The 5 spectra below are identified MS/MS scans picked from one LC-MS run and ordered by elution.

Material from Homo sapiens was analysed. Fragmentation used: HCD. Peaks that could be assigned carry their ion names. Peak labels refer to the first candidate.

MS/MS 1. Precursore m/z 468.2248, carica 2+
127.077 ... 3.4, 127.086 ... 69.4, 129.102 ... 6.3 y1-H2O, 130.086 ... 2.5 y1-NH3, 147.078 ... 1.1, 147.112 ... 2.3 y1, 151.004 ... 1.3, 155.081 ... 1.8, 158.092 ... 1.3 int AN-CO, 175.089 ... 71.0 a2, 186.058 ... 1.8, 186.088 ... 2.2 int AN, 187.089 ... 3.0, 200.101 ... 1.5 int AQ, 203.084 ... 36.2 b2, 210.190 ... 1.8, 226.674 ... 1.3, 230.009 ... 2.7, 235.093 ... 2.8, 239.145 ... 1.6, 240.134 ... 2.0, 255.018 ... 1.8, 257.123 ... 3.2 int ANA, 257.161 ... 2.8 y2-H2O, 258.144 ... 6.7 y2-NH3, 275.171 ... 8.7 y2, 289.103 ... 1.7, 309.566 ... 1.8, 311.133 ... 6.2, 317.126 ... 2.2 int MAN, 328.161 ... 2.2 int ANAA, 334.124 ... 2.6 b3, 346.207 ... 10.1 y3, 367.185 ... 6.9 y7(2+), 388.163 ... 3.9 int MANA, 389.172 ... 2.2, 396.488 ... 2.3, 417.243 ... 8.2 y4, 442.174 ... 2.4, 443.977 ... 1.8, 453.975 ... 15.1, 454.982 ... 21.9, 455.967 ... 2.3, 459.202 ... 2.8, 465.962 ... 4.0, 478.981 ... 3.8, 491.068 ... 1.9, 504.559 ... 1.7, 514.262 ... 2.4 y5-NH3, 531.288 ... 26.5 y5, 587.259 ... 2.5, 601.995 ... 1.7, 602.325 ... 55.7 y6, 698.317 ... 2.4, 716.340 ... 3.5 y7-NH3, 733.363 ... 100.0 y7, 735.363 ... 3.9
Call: AMMANAAQK - 0.99
Molecular formula: C37H66N12O12S2; Error: -1.5 ppm; Source protein: Asparagine synthetase [glutamine-hydrolyzing] (ASNS, P08243)

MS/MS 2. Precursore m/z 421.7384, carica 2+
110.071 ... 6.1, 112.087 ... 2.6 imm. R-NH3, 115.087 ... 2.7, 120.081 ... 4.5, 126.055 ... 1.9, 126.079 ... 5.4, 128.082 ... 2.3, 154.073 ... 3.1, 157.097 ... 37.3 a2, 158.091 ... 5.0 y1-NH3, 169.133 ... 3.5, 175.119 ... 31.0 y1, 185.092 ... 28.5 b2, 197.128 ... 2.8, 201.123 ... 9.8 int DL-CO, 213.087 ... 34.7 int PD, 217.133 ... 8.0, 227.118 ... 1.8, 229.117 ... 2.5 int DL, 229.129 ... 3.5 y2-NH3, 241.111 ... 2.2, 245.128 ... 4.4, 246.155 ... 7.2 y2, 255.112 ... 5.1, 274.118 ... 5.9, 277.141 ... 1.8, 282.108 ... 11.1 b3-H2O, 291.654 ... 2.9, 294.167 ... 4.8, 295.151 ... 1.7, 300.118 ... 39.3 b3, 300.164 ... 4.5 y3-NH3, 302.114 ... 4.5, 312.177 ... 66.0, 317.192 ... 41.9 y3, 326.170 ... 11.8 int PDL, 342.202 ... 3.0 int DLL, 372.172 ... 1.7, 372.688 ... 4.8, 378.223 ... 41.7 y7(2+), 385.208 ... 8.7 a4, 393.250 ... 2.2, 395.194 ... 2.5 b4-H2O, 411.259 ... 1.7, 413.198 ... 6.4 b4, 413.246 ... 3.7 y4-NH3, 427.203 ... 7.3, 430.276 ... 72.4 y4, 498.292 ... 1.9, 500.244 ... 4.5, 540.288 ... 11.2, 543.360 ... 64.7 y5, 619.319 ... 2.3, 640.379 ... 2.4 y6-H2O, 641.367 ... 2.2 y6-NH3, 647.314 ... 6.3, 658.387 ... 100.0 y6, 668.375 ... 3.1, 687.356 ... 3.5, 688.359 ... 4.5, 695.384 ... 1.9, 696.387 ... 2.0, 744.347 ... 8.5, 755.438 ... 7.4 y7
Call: SPDLLAAR - 0.99
Molecular formula: C36H63N11O12; Error: -4.2 ppm; Source protein: Asparagine synthetase [glutamine-hydrolyzing] (ASNS, P08243)

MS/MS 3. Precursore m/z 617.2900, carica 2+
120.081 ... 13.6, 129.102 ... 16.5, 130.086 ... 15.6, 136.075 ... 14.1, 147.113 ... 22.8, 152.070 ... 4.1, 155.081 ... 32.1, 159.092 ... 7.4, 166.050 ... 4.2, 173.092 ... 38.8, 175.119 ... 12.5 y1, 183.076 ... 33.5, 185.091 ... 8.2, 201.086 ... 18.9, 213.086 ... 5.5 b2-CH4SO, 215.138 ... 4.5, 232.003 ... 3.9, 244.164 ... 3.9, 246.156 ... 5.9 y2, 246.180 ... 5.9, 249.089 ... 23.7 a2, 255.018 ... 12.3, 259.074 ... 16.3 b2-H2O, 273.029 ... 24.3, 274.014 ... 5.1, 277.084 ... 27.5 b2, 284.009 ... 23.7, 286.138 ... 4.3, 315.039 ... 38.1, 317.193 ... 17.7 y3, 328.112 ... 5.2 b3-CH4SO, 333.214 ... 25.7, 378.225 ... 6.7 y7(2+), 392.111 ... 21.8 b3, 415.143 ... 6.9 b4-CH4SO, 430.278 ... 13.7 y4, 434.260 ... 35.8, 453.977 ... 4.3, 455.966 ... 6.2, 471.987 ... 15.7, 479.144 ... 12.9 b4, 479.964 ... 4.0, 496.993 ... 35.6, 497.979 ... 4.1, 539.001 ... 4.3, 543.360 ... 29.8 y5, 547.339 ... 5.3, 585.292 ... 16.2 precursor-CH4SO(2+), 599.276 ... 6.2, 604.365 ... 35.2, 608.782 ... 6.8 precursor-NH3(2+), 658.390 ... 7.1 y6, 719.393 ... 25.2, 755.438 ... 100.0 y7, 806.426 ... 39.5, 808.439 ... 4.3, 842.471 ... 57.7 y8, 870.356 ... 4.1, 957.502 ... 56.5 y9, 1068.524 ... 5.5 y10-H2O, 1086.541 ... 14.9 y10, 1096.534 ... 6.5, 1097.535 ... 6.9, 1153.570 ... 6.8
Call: M[+15.9949]EDSPDLLAAR - 0.99
Molecular formula: C50H84N14O20S; Error: -4.3 ppm; Source protein: Asparagine synthetase [glutamine-hydrolyzing] (ASNS, P08243)

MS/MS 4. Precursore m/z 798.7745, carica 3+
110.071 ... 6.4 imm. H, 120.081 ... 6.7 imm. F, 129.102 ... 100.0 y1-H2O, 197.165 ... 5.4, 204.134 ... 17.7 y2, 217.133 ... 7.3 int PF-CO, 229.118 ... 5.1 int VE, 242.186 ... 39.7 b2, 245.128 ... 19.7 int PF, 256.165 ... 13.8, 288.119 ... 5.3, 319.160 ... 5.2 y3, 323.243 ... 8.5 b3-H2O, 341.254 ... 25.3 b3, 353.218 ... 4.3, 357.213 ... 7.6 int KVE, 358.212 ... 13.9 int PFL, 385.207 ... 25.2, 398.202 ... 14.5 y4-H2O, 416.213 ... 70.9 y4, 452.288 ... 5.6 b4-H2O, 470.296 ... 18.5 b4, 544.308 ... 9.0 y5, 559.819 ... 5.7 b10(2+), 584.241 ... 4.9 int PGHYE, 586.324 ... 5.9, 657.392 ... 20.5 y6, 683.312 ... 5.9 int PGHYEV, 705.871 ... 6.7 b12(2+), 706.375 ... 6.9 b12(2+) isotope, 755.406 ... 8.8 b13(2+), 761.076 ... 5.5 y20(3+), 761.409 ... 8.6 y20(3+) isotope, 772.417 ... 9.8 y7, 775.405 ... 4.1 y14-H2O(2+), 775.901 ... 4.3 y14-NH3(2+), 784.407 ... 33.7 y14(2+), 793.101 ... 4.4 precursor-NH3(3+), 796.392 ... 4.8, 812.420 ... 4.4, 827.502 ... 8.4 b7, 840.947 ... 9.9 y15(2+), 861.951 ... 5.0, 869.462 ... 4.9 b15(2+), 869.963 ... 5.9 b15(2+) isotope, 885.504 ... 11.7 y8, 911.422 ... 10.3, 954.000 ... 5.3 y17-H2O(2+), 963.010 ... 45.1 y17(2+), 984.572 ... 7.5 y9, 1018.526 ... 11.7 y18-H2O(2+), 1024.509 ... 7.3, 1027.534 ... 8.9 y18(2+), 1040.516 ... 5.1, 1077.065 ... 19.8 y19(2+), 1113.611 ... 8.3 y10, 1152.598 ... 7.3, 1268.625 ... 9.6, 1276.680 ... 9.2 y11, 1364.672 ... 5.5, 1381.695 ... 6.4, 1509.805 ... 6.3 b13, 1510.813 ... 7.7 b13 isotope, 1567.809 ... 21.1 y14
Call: LKVEPFLPGHYEVLDLKPN[+0.9840]GK - 0.99
Molecular formula: C113H176N26O31; Error: +0.9 ppm; Source protein: Asparagine synthetase [glutamine-hydrolyzing] (ASNS, P08243)

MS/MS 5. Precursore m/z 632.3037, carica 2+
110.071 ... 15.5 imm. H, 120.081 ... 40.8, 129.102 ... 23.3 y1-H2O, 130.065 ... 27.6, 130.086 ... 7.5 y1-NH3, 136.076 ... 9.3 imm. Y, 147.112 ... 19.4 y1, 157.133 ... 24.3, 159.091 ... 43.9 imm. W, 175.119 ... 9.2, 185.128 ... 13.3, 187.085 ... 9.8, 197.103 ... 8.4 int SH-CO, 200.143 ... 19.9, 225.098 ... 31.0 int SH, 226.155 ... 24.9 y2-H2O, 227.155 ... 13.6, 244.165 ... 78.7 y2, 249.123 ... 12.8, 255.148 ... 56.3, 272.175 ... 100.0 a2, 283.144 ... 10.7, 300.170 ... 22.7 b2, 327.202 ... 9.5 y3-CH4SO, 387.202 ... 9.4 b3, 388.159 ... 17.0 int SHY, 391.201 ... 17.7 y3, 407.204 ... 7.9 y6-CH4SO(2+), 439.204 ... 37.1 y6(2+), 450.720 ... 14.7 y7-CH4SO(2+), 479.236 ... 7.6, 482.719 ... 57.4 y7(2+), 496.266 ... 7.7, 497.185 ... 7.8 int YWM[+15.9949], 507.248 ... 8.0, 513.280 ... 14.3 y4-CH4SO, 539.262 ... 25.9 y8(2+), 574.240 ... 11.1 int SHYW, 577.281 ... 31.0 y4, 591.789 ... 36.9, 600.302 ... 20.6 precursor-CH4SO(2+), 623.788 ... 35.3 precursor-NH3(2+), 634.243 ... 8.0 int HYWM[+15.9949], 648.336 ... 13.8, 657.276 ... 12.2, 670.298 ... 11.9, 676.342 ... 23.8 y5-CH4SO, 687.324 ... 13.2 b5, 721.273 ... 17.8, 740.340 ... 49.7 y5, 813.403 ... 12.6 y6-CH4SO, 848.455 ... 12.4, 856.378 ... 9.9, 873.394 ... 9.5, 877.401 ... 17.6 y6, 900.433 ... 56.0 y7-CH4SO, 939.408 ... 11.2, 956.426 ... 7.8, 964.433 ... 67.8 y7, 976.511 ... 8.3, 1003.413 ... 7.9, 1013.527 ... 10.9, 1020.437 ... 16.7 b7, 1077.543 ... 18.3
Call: WLSHYWM[+15.9949]PK - 0.99
Molecular formula: C62H82N14O13S; Error: +1.7 ppm; Source protein: Asparagine synthetase [glutamine-hydrolyzing] (ASNS, P08243)